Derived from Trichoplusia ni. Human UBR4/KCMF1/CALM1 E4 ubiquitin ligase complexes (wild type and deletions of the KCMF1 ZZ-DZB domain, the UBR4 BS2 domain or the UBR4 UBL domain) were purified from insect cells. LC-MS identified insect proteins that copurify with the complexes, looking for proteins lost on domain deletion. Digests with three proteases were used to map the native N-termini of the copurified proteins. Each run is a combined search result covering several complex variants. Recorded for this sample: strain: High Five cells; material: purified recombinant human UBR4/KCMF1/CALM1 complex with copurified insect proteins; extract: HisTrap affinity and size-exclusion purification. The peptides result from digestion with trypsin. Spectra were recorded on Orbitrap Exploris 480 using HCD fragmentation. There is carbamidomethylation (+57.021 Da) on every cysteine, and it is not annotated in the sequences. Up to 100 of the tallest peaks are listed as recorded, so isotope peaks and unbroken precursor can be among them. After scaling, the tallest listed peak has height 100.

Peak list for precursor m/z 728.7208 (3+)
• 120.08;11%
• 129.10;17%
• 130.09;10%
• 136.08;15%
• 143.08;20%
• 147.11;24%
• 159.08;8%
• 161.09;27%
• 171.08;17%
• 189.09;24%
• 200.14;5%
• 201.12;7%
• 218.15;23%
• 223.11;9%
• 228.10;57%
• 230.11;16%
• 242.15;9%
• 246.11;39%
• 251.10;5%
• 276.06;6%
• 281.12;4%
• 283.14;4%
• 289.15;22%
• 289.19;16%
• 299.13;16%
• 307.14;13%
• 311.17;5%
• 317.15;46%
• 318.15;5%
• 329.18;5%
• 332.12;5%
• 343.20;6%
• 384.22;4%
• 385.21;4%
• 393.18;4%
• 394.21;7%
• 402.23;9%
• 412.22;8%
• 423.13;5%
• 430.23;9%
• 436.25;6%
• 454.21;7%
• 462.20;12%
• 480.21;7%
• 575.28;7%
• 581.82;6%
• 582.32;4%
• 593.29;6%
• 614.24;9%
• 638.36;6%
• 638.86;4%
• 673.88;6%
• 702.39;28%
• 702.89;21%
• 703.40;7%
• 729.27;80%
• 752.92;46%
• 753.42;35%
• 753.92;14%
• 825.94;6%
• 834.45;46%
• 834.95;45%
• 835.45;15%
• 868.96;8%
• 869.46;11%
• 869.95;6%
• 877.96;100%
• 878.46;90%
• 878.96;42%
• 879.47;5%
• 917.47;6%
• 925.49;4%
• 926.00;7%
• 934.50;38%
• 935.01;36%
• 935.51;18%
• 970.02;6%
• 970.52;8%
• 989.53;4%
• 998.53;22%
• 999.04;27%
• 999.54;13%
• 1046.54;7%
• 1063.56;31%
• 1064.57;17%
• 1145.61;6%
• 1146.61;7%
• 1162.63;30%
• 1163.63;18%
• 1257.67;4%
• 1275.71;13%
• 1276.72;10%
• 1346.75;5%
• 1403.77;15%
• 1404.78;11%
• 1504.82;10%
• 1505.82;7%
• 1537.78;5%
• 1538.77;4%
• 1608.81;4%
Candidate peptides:
1. STGALSYTGAIVGARQNTFAAK, 99%
Calculated monoisotopic mass: 2183.1335 Da
Backbone bonds with an ion: 15 of 21
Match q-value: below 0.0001
Order not shown by the fragments: S1-T2, G13-T18
Peak labels: 120.08 is F immonium, 129.10 is y1-H2O, 130.09 is y1-NH3, 136.08 is Y immonium, 143.08 is int AA, 147.11 is y1, 159.08 is int TG, 161.09 is a2, 171.08 is b2-H2O, 189.09 is b2, 200.14 is y2-H2O, 201.12 is y2-NH3, 218.15 is y2, 223.11 is int SY-CO, 228.10 is b3-H2O, 230.11 is int TGA, 242.15 is int GAL, 246.11 is b3, 251.10 is int SY, 289.15 is a4, 289.19 is y3, 299.13 is b4-H2O, 317.15 is b4, 318.15 is b4 13C, 329.18 is int GALS, 343.20 is int TGAL, 393.18 is int YTGA, 402.23 is a5, 412.22 is b5-H2O, 430.23 is b5, 436.25 is y4, 581.82 is y11++, 582.32 is y11++ 13C, 638.36 is y12++, 638.86 is y12++ 13C, 673.88 is y13++, 702.39 is y14++, 702.89 is y14++ 13C, 703.40 is y14++ 13C2, 752.92 is y15++, 753.42 is y15++ 13C, 753.92 is y15++ 13C2, 825.94 is y16-NH3++, 834.45 is y16++, 834.95 is y16++ 13C, 835.45 is y16++ 13C2, 868.96 is y17-H2O++, 869.46 is y17-NH3++, 869.95 is y17-NH3++ 13C, 877.96 is y17++, 878.46 is y17++ 13C, 878.96 is y17++ 13C2, 879.47 is y17++ 13C3, 925.49 is y18-H2O++, 926.00 is y18-NH3++, 934.50 is y18++, 935.01 is y18++ 13C, 935.51 is y18++ 13C2, 970.02 is y19++, 970.52 is y19++ 13C, 998.53 is y20++, 999.04 is y20++ 13C, 999.54 is y20++ 13C2, 1046.54 is y10-NH3, 1063.56 is y10, 1064.57 is y10 13C, 1145.61 is y11-NH3, 1162.63 is y11, 1163.63 is y11 13C, 1275.71 is y12, 1276.72 is y12 13C, 1346.75 is y13, 1403.77 is y14, 1404.78 is y14 13C, 1504.82 is y15, 1505.82 is y15 13C